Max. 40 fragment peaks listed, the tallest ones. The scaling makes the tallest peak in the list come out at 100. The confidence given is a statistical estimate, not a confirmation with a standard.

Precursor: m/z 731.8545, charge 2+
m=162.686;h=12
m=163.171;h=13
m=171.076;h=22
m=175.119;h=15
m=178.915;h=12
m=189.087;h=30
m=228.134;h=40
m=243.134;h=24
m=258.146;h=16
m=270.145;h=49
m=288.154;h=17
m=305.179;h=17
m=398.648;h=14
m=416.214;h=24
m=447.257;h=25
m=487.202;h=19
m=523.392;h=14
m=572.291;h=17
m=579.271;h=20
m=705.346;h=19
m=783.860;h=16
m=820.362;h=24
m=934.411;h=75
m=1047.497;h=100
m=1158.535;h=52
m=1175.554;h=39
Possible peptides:
#1 STVQINDEETAQK: almost certain, 99%
Modifications: none; Elemental formula: C59H99N17O26; Precursor error: -0.2 ppm; Bonds covered: 7 of 12; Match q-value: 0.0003; Protein: Probable transcriptional regulatory protein aq_1575 (aq_1575, O67517); Position in protein: 205-217; Peptide ends: one end was not made by the enzyme; Residues the ladder does not order: S1-T2, T10-K13
Explained peaks:
m=162.686;h=12 (unassigned)
m=163.171;h=13 (unassigned)
m=171.076;h=22 (b2-H2O)
m=175.119;h=15 (unassigned)
m=178.915;h=12 (unassigned)
m=189.087;h=30 (b2)
m=228.134;h=40 (internal VQ)
m=243.134;h=24 (unassigned)
m=258.146;h=16 (y2-NH3)
m=270.145;h=49 (b3-H2O)
m=288.154;h=17 (b3)
m=305.179;h=17 (unassigned)
m=398.648;h=14 (unassigned)
m=416.214;h=24 (b4)
m=447.257;h=25 (y4)
m=487.202;h=19 (unassigned)
m=523.392;h=14 (unassigned)
m=572.291;h=17 (unassigned)
m=579.271;h=20 (y10-H2O 2+)
m=705.346;h=19 (y6)
m=783.860;h=16 (unassigned)
m=820.362;h=24 (y7)
m=934.411;h=75 (y8)
m=1047.497;h=100 (y9)
m=1158.535;h=52 (y10-NH3)
m=1175.554;h=39 (y10)

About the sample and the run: Material from Aquifex aeolicus was analysed. Experimental condition: strain: VF5; material: cells; medium: SME mineral medium with thiosulfate under H2/CO2; time: late exponential phase; extract: total protein extract (5% SDS), S-Trap digestion. Digestion was done with trypsin. Instrument: Q Exactive (fragmentation by HCD).